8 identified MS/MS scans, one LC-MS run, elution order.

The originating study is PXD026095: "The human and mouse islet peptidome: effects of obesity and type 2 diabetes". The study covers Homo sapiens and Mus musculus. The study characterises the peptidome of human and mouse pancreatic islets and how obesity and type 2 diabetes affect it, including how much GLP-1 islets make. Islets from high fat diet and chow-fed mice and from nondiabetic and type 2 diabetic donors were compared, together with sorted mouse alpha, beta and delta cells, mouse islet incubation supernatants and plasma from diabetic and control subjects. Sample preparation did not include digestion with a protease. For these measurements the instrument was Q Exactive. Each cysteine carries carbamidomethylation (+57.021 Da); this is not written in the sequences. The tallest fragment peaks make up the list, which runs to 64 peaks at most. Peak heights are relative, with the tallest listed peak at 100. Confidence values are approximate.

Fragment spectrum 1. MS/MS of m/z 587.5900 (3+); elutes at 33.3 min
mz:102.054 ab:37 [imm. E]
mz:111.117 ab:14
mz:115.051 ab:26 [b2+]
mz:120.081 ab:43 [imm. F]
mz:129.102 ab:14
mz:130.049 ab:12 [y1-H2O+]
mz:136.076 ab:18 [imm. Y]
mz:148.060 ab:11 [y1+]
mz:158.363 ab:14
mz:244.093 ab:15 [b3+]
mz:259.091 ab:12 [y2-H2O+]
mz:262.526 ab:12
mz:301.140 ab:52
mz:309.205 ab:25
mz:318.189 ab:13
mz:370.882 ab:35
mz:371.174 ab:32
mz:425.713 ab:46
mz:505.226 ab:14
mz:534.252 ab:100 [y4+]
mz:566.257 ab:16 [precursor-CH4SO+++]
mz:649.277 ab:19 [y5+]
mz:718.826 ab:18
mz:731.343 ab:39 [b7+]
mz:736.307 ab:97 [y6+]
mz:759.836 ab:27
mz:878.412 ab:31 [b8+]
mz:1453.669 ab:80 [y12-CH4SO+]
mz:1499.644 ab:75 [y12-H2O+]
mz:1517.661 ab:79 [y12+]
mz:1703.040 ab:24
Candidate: GGEPRAYFM[+15.9949]SDTREE
Chance of being right: 0.99
Modified residues: oxidation on M9 | Calculated monoisotopic mass: 1759.7472 Da | Share of listed intensity explained: 68% | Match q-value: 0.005

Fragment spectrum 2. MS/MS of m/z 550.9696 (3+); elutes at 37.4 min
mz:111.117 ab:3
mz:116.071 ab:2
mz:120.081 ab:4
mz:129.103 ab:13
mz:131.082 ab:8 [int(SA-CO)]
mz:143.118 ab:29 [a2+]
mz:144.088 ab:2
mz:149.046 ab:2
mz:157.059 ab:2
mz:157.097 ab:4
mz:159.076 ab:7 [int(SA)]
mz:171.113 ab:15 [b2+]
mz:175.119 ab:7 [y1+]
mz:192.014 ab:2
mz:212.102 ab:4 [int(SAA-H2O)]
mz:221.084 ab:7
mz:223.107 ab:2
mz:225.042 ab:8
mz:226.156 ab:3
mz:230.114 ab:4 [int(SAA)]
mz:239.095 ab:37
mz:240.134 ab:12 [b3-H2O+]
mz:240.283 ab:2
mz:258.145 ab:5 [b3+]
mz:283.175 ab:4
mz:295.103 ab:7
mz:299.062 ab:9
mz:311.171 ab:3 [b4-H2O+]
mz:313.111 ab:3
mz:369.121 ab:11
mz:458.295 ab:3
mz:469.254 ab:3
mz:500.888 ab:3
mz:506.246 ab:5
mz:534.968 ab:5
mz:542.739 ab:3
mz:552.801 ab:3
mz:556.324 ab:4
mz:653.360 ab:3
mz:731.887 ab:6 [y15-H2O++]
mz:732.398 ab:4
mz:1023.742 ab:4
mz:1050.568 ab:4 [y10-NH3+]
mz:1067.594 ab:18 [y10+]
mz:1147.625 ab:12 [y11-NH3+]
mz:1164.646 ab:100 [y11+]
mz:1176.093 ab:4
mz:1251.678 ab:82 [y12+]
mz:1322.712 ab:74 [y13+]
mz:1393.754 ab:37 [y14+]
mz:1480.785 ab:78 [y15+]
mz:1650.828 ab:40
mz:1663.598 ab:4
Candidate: GLSAASPPLAETGAPRR
Chance of being right: 0.99
Modified residues: none | Calculated monoisotopic mass: 1649.8849 Da | Share of listed intensity explained: 70% | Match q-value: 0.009

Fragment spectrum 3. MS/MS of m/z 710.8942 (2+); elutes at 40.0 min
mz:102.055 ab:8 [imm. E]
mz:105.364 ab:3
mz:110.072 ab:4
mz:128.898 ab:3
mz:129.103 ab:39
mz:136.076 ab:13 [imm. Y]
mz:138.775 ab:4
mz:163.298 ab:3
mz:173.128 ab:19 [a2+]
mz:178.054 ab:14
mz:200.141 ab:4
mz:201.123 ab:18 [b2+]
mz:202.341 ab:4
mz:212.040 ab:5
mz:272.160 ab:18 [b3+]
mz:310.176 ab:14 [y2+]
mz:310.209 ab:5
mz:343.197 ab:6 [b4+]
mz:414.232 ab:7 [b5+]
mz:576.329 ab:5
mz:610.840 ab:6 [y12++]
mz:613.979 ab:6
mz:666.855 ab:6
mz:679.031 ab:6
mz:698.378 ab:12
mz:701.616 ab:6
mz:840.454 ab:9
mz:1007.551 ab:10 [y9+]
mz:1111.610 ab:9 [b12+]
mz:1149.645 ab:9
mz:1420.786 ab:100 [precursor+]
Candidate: SLAAAAGKQELAKY
Chance of being right: 0.90
Modified residues: none | Calculated monoisotopic mass: 1419.7722 Da | Share of listed intensity explained: 61% | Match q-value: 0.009

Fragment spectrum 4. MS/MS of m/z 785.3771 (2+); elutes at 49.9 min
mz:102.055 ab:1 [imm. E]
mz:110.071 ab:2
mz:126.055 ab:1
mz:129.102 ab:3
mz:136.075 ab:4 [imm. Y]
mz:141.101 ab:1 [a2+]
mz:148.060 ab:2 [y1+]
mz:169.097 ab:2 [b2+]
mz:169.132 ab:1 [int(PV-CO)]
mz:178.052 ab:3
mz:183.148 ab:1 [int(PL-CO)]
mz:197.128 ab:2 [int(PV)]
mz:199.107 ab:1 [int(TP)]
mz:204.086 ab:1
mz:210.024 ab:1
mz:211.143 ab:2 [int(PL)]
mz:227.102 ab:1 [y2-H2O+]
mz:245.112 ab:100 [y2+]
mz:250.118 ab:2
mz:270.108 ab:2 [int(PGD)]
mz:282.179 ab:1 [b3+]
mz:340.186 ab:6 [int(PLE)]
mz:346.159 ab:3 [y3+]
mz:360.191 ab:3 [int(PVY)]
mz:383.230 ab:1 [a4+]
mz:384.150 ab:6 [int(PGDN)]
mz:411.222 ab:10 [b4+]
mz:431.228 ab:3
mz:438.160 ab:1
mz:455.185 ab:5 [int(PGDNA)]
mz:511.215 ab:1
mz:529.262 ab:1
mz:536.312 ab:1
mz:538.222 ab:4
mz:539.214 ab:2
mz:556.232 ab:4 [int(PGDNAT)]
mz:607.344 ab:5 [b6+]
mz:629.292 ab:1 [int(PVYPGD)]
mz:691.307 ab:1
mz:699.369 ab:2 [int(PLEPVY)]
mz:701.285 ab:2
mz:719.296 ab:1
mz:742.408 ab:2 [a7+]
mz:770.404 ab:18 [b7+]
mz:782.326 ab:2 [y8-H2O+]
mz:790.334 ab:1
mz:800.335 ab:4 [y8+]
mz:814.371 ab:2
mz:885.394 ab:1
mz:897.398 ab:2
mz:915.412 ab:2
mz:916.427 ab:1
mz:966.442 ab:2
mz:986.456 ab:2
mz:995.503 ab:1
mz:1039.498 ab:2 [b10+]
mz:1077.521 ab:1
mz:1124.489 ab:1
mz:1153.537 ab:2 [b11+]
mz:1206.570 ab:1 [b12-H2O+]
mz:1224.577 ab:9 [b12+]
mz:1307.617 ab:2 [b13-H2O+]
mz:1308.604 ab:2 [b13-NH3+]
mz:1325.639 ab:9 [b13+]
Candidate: APLEPVYPGDNATPE
Chance of being right: 0.99
Modified residues: none | Calculated monoisotopic mass: 1568.7359 Da | Share of listed intensity explained: 82% | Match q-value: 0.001

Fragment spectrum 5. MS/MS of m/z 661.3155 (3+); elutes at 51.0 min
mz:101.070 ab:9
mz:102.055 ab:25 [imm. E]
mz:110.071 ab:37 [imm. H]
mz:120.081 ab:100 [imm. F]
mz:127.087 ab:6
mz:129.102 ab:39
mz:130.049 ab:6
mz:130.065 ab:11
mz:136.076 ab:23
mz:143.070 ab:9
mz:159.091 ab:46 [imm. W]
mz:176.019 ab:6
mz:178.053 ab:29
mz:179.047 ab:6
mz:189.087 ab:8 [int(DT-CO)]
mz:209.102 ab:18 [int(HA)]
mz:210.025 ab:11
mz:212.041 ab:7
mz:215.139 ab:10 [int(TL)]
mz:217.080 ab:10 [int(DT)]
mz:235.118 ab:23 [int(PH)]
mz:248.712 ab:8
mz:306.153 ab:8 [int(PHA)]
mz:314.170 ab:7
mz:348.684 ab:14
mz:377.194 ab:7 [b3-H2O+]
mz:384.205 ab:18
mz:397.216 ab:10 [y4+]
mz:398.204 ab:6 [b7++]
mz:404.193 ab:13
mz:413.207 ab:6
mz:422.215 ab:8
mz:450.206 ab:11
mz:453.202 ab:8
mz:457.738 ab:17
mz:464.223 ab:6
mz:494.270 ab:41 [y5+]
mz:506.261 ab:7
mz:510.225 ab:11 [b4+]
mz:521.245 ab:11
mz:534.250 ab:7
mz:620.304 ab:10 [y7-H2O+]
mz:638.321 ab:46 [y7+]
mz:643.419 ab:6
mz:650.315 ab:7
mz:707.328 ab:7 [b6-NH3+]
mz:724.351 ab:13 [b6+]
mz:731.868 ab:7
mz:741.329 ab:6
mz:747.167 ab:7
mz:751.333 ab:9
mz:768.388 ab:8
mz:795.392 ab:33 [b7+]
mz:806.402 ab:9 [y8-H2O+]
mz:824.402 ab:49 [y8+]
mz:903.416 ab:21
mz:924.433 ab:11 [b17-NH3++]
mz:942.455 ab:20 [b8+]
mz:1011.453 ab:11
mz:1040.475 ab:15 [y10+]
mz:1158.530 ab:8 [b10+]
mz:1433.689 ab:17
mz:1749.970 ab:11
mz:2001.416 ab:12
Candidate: HKEDTLAFSEWGSPHAAV
Chance of being right: 0.90
Modified residues: none | Calculated monoisotopic mass: 1980.9330 Da | Share of listed intensity explained: 58% | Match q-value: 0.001

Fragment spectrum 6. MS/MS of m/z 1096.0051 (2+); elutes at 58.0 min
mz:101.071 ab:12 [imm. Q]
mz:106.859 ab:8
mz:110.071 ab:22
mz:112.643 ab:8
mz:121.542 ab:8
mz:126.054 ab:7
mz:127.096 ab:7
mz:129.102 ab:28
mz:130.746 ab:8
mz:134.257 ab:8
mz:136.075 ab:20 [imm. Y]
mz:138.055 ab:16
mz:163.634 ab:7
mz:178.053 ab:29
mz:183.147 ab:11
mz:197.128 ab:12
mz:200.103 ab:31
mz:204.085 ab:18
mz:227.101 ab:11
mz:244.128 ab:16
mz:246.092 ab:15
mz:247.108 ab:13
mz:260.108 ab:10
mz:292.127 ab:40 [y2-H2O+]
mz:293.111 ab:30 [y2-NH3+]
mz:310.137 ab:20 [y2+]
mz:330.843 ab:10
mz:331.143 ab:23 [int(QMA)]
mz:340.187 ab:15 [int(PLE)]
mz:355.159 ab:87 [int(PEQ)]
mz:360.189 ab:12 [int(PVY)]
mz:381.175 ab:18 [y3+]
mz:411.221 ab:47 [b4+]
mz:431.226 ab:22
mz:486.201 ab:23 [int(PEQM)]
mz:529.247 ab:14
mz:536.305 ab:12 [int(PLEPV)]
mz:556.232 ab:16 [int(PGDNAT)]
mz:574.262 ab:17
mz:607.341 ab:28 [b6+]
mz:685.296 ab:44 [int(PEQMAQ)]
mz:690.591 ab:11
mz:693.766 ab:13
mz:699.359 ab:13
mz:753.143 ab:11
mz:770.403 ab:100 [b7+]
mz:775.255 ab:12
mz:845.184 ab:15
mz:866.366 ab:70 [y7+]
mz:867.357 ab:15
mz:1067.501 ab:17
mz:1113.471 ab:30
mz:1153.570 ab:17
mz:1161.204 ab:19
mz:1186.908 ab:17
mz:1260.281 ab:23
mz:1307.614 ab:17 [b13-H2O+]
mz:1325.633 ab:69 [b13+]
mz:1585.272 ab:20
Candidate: APLEPVYPGDNATPEQMAQY
Chance of being right: 0.90
Modified residues: none | Calculated monoisotopic mass: 2189.9939 Da | Share of listed intensity explained: 54% | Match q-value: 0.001

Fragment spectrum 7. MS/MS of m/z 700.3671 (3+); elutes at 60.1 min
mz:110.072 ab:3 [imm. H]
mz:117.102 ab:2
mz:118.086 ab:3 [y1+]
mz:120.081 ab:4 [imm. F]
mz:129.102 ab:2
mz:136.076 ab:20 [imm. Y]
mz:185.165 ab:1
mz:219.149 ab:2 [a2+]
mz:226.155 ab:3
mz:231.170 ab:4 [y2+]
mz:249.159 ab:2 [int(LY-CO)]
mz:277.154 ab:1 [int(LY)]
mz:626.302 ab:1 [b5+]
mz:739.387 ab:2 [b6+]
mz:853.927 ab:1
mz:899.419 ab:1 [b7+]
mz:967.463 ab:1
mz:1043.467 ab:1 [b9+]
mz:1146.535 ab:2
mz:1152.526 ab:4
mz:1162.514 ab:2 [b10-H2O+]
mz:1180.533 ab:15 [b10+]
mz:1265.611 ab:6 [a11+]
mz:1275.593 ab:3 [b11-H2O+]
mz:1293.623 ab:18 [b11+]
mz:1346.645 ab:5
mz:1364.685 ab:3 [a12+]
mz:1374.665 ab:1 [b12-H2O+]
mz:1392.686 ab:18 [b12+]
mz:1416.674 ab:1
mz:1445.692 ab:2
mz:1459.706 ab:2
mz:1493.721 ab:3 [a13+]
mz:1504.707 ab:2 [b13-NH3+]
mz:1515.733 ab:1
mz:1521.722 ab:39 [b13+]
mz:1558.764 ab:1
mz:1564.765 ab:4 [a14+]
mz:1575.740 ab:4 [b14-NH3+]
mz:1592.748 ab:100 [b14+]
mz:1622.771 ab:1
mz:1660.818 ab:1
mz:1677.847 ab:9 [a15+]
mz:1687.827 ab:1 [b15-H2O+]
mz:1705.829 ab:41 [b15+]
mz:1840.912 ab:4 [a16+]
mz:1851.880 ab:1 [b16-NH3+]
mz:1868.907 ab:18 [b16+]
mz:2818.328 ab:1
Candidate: FVNQHLCGSHLVEALYLV
Chance of being right: 0.90
Modified residues: only the fixed ones | Calculated monoisotopic mass: 2098.0670 Da | Share of listed intensity explained: 91% | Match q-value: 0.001

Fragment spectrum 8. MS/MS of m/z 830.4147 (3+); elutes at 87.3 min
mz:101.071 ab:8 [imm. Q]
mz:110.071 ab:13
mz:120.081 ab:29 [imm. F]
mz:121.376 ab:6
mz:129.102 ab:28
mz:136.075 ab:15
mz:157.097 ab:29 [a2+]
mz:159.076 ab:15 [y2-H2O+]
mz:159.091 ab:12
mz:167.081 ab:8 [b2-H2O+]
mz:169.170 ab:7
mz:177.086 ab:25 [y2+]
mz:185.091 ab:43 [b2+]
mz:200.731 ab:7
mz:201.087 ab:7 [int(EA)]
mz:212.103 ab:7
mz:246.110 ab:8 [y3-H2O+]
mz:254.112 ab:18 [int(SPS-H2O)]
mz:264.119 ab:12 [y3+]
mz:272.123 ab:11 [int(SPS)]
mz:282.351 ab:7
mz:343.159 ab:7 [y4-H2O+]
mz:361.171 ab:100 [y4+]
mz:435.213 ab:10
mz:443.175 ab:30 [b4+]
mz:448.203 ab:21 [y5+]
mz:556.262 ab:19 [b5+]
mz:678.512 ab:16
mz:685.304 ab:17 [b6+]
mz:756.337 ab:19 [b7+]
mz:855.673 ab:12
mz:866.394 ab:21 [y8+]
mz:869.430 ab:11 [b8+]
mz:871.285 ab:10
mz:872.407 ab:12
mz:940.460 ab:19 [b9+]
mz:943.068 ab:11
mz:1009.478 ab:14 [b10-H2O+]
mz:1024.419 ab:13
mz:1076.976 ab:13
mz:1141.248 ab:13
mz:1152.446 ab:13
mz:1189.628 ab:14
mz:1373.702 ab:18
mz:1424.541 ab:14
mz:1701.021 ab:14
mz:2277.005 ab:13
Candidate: PSEELEALASLLQELRDFSPSSA
Chance of being right: 0.99
Modified residues: none | Calculated monoisotopic mass: 2488.2333 Da | Share of listed intensity explained: 62% | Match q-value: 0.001